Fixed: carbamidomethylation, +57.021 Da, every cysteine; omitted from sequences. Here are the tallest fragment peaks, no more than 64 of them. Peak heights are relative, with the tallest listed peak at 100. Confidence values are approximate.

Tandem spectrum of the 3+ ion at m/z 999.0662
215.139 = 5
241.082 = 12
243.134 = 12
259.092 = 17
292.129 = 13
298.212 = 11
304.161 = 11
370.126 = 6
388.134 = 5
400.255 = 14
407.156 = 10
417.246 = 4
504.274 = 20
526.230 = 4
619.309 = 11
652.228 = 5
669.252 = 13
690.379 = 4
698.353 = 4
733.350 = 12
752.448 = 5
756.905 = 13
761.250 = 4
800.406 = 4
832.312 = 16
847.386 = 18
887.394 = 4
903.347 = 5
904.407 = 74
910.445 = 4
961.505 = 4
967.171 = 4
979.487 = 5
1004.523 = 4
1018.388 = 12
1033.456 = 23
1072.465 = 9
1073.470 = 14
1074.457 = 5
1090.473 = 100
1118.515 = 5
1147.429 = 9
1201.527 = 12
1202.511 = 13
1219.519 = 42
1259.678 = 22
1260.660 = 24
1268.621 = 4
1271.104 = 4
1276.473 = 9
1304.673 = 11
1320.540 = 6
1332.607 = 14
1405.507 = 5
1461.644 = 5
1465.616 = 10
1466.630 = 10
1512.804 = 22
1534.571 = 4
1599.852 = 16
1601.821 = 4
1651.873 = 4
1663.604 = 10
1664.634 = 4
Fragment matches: 304.161 -> y2, 417.246 -> y3, 504.274 -> y4, 619.309 -> y5, 733.350 -> y6, 847.386 -> y7, 904.407 -> y8, 1033.456 -> y9, 1090.473 -> y10, 1219.519 -> y11, 1332.607 -> y12, 1461.644 -> y13, 292.129 -> b2, 407.156 -> b3, 669.252 -> b5, 832.312 -> b6, 903.347 -> b7, 1018.388 -> b8, 1147.429 -> b9, 1276.473 -> b10, 1405.507 -> b11, 1534.571 -> b12, 1663.604 -> b13, 887.394 -> y8-17, 1072.465 -> y10-18, 1073.470 -> y10-17, 1201.527 -> y11-18, 1202.511 -> y11-17, 652.228 -> b5-17, 215.139 -> EL-28 internal, 241.082 -> EE-18 internal, 243.134 -> EL internal, 259.092 -> EE internal, 370.126 -> EEE-18 internal, 388.134 -> EEE internal
Likeliest peptide: YQDFDYADEEEEELEGEGNNDSIER
Confidence in the match: 99%
Modified residues: none
Elemental formula: C124H175N31O56
Theoretical neutral mass: 2994.1799 Da
Precursor error: -1.0 ppm
Share of listed intensity explained: 70%
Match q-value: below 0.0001
Stretches of unproven order: Y1-Q2, F4-D5, E24-R25

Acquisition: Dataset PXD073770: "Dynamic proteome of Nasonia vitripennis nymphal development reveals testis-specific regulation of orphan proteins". The sample was obtained from Nasonia vitripennis. Peptides were produced with trypsin as the protease. The spectra were recorded on Q Exactive HF.